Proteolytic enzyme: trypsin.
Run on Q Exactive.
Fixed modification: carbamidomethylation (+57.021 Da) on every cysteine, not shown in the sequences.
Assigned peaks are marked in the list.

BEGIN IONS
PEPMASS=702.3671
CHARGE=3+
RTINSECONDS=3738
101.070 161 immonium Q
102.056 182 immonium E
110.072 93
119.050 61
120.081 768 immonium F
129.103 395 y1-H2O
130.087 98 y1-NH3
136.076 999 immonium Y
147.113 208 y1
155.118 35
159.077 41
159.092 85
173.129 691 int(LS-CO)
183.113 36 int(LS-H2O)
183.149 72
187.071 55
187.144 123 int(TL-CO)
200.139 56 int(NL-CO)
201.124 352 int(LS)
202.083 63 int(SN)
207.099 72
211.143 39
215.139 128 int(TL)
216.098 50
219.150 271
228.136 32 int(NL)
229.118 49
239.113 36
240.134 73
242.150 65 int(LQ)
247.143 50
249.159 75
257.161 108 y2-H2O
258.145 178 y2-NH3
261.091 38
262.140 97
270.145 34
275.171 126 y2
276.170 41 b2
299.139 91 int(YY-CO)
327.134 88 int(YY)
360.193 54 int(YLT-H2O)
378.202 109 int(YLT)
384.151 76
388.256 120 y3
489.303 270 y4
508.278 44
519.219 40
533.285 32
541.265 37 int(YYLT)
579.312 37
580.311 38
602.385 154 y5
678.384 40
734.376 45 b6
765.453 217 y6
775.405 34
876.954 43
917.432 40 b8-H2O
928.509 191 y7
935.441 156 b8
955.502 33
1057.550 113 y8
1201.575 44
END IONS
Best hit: FKEDTLSNLEYYLTLQK
Chance of being right: 99%
Not ruled out: none found
PTMs: none
Elemental formula: C97H149N21O31
Calculated mass: 2104.0728 Da
Precursor mass error: +3.1 ppm
Observed mass: 2104.079 Da
Order not fixed by the main ion series: F1-K2, E3-L6, S7-N8